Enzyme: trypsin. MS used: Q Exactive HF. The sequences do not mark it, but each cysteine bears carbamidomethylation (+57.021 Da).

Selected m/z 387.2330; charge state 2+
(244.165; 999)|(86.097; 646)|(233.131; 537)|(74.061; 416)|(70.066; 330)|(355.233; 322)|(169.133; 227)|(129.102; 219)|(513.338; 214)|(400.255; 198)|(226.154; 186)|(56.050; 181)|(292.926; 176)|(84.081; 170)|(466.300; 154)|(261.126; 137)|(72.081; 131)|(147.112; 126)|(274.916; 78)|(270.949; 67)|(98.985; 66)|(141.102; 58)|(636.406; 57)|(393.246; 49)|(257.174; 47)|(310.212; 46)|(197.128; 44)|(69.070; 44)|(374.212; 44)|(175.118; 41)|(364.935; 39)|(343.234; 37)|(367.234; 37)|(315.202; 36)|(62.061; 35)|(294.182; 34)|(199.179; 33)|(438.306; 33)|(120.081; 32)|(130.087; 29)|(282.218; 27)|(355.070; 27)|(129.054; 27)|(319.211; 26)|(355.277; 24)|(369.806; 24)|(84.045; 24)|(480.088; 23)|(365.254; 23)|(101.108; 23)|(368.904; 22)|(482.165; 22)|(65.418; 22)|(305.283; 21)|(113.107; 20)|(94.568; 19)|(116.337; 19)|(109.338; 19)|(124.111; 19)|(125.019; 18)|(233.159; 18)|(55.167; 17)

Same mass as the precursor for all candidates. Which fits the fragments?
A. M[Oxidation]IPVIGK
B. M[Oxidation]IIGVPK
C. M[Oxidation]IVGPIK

B, sequence M[Oxidation]IIGVPK.

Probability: 0.99
Peak assignments: y1 (147.11), y2 (244.17), y3 (343.23), y4 (400.26), y5 (513.34), y5(2+) (257.17), b2 (261.13), b3 (374.21), y1-H2O (129.10), y1-NH3 (130.09), y2-H2O (226.15), b2-CH4SO (197.13), b3-CH4SO (310.21), b4-CH4SO (367.23), b5-CH4SO (466.30), a2 (233.13), parent-CH4SO(2+) (355.23), imm. P (70.07), imm. V (72.08), imm. K-NH3 (84.08), imm. L/I (86.10), imm. K (101.11)